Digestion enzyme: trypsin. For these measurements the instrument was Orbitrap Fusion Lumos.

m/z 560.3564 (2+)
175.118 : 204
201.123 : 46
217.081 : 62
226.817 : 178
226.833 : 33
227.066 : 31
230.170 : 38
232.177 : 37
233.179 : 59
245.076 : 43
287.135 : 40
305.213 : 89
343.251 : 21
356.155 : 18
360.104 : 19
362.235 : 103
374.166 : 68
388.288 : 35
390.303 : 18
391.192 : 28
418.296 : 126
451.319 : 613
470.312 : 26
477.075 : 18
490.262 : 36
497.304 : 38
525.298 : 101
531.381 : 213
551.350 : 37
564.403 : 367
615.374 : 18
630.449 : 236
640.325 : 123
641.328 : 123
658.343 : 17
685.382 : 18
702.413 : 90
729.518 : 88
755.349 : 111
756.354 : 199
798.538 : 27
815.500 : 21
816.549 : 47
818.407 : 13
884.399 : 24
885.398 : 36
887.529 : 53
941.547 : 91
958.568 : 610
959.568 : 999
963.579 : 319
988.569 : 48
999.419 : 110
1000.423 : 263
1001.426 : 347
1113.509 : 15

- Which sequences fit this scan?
  [TMTpro]-LLVVSER (98%)

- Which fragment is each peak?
  y1+	175.118
y2-NH3+	287.135
intact tag	305.213
y3-NH3+	374.166
a1+	390.303
y3+	391.192
b1+	418.296
y4+	490.262
b2+	531.381
p-H2O++	551.350
b3+	630.449
y6-NH3+	685.382
y6+	702.413
b4+	729.518
b5-H2O+	798.538
b5+	816.549
Looks chimeric with: [TMTpro]-GYDDEDILK[TMTpro] (3+), giving y1+ 451.319, b2+ 525.298, y2+ 564.403, b3+ 640.325, b4+ 755.349, b5+ 884.399, b6+ 999.419